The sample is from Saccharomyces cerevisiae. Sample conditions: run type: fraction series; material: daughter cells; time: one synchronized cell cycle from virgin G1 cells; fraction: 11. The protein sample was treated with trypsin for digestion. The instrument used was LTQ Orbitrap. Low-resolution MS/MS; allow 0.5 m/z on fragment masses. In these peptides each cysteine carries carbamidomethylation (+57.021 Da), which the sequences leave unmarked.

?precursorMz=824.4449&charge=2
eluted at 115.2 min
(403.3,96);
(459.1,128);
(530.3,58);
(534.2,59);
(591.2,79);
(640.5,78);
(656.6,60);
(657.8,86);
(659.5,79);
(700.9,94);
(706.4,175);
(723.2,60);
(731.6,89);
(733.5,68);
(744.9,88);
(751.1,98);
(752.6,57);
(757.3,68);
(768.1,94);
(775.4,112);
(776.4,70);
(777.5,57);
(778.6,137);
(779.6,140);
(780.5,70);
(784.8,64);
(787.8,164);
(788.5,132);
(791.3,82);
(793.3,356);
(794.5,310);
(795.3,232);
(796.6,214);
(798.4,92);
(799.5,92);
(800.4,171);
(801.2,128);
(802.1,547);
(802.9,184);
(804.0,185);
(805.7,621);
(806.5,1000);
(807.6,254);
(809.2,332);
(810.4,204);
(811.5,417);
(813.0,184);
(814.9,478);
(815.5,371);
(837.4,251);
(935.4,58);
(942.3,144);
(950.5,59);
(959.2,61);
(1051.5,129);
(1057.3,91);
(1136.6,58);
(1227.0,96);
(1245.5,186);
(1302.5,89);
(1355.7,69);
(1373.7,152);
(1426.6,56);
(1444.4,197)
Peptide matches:
1. VVATLLTLMDGMGAAGK | 99%
PTMs: none
Mass error: +1.0 ppm
Order not shown by the fragments: V1-L6, A15-K17
Peak assignments: 403.3 y5, 534.2 y6 +M, 591.2 y7 +G, 706.4 y8 +D, 837.4 y9 +M, 950.5 y10 +L, 1051.5 y11 +T, 811.5 b8, 1245.5 b12, 1302.5 b13 +G, 1373.7 b14 +A, 1355.7 b14-H2O, 1426.6 b15-H2O, 815.5 precursor-H2O 2+